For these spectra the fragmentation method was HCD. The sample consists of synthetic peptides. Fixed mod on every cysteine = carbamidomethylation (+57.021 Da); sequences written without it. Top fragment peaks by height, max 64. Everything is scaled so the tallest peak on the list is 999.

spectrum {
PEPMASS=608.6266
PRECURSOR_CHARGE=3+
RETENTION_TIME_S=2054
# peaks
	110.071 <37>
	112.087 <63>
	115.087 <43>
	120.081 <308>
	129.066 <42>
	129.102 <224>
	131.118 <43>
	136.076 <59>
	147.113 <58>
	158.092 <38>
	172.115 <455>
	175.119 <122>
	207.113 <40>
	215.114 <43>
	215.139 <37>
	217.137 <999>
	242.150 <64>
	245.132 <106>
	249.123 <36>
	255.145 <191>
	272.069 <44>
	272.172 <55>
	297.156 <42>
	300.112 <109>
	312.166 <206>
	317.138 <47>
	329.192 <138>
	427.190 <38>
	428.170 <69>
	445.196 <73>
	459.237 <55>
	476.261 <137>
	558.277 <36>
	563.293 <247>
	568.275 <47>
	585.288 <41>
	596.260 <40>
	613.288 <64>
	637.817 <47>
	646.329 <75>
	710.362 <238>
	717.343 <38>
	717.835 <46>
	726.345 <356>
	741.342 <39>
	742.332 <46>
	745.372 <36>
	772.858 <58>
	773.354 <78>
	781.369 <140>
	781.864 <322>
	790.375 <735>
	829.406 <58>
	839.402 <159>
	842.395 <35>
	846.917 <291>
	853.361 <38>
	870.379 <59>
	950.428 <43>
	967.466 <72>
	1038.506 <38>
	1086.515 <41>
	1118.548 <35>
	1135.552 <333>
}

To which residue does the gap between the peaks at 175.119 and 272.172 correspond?
gap=97.053; residue=proline (P); residue mass=97.053

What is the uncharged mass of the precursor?
Using (m/z − 1.00728) × 3, the mass is 1822.858 Da.

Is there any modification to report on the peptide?
No modifications to list.

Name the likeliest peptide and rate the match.
MLQCRPAQEFSFGPR (prob. 99%)

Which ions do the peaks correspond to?
imm. R-NH3 (112.087), imm. F (120.081), y1-NH3 (158.092), y1 (175.119), a2 (217.137), internal LQ (242.150), b2 (245.132), y2-NH3 (255.145), y2 (272.172), internal PAQ (297.156), y3-NH3 (312.166), internal CR (317.138), y3 (329.192), internal QCR (445.196), y4-NH3 (459.237), y4 (476.261), internal LQCR (558.277), y5 (563.293), y10++ (568.275), y11-NH3++ (637.817), y11++ (646.329), y6 (710.362), y12-H2O++ (717.343), y12-NH3++ (717.835), y12++ (726.345), y13-H2O++ (781.369), y13-NH3++ (781.864), y13++ (790.375), y7 (839.402), y14++ (846.917), y8-NH3 (950.428), y8 (967.466), y9 (1038.506), y10 (1135.552)

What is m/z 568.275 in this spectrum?
The ion y10++ accounts for m/z 568.275: the last 10 residues (PAQEFSFGPR), charge 2+.

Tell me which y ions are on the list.
y1, y2, y3, y4, y5, y6, y7, y8, y9, y10, y11, y12, y13 and y14.

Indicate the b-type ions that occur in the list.
b2.